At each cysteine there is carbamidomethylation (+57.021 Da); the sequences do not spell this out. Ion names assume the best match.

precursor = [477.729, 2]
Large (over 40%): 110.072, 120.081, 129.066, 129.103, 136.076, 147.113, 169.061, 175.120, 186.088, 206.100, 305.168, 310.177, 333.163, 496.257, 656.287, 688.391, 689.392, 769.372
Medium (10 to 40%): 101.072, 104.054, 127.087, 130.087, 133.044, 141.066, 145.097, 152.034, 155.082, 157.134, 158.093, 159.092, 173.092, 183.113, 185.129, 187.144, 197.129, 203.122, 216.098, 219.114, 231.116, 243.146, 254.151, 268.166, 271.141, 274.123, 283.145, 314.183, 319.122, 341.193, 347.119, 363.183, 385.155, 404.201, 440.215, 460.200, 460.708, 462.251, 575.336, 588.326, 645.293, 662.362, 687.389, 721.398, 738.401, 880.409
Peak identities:
186.09	b2
769.37	y5
656.29	y4
136.08	imm. Y
169.06	b2-NH3
147.11	y1
310.18	y2
129.10	y1-H2O
496.26	y3
130.09	y1-NH3
159.09	imm. W
460.20	internal LCW
880.41	y6-NH3
133.04	imm. C(cam)
158.09	a2
101.07	imm. Q
Best candidate: GQLCWYK
How sure: secure, 99%
Alternative assignments: none found
PTMs: only the fixed ones
Formula: C44H63N11O11S
Calculated mass: 953.4429 Da
Cleavages seen: 5 of 6
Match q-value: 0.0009
Organism: Gallus gallus
Neutral mass: 953.443 Da
Order not fixed by the main ion series: G1-Q2

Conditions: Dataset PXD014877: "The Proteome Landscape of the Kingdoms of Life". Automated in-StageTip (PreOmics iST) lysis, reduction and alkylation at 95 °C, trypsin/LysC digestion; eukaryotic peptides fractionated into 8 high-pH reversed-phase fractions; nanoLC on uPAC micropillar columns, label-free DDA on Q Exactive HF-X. Sample details: organism: Gallus gallus; fraction: high-pH fraction 7. Proteins were cut into peptides with trypsin. Which fragmentation method? HCD.